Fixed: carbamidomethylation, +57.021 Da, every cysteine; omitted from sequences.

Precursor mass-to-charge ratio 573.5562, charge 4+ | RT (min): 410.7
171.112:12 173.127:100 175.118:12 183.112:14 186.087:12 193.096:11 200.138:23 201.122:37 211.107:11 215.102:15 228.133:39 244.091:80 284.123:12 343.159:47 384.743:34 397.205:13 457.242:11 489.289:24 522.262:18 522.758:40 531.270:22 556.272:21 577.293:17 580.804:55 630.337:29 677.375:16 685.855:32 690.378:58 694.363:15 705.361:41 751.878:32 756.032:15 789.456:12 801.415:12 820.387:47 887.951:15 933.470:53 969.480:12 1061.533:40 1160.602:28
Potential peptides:
  FKDVSLVDQVVQLDSEWRK: 99%
Monoisotopic mass: 2290.1957 Da
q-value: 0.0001
Observed mass: 2290.196 Da
Ions assigned: {"internal SL-CO": 173.127, "internal SL-H2O": 183.112, "internal QV-CO": 200.138, "internal SL": 201.122, "internal DV": 215.102, "internal QV": 228.133, "internal DQ": 244.091, "internal VDQ": 343.159, "y3": 489.289, "y8-H2O++": 522.262, "y8-NH3++": 522.758, "y8++": 531.270, "b5": 577.293, "y9++": 580.804, "y10++": 630.337, "y11-NH3++": 685.855, "b6": 690.378, "y11++": 694.363, "y5": 705.361, "y12++": 751.878, "b7": 789.456, "y13++": 801.415, "y6": 820.387, "y7": 933.470, "y8": 1061.533, "y9": 1160.602}

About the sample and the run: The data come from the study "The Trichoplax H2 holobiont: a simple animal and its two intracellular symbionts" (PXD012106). Sample species: Trichoplax sp. H2. FASP digestion of pooled Trichoplax (10 or 30 animals), 0.8-3 ug peptide, nanoLC 75 cm C18 column with 460 min gradient, Q Exactive Plus. Recorded for this sample: material: whole animals. Digestion: trypsin. These are HCD spectra.